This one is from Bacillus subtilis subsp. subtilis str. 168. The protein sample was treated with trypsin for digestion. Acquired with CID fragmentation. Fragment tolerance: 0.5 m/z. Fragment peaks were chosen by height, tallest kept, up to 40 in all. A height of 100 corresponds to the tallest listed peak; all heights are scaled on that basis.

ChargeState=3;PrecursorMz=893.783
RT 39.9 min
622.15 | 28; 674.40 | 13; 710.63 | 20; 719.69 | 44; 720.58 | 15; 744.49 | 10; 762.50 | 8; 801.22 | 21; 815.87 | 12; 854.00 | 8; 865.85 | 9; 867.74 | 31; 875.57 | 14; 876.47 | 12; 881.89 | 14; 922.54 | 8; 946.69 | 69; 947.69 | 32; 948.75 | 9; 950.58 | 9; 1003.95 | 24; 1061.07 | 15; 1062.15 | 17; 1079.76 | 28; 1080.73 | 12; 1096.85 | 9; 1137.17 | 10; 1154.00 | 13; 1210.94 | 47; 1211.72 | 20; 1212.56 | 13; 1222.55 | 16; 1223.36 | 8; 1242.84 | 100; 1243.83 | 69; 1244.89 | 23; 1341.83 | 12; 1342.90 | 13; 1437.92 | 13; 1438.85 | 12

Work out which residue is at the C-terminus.
Arginine [R].

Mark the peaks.
720.58 = y6, 946.69 = y8 +PE, 1242.84 = y11 +PAQ, 622.15 = y11^2, 1341.83 = y12 +V, 801.22 = y14^2 +MK, 865.85 = y15^2 +E, 1003.95 = y17^2 +YI, 1061.07 = y18^2 +D, 1096.85 = y19^2 +A, 1154.00 = y20^2 +N, 1210.94 = y21^2 +N, 674.40 = b6, 950.58 = b8 +YI, 1079.76 = b9 +E, 1437.92 = b12 +MKV, 719.69 = b12^2, 867.74 = b15^2 +PAQ, 1062.15 = b18^2 +PEY, 710.63 = b12-H2O^2, 947.69 = y8 13C, 1080.73 = b9 13C, 1243.83 = y11 13C, 1438.85 = b12 13C

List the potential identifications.
MKNNADYIEMKVPAQPEYVGIIR, secure